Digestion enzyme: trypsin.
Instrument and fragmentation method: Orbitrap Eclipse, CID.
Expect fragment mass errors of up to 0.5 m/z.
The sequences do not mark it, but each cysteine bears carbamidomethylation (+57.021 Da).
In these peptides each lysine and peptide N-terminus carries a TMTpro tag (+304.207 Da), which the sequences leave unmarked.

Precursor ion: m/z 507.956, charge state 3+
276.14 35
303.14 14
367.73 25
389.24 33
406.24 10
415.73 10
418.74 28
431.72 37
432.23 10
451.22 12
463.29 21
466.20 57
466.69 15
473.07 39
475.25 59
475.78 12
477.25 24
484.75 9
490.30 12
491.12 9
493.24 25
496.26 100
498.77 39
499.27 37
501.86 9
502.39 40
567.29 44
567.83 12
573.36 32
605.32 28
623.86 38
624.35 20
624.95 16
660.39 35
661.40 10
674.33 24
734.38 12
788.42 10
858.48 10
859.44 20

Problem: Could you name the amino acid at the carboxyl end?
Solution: It is arginine (R).

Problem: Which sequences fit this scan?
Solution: TAQEQSALLTR, 0.99

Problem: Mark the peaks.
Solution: 276.14 = y2, 389.24 = y3, 406.24 = b1, 431.72 = b5++, 466.20 = b6-H2O++, 475.25 = b6++, 477.25 = b2, 502.39 = y4, 567.29 = b8++, 573.36 = y5, 605.32 = b3, 623.86 = b9++, 660.39 = y6, 661.40 = y6 13C, 674.33 = b10++, 734.38 = b4, 788.42 = y7

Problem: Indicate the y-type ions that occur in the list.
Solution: y2, y3, y4, y5, y6 and y7.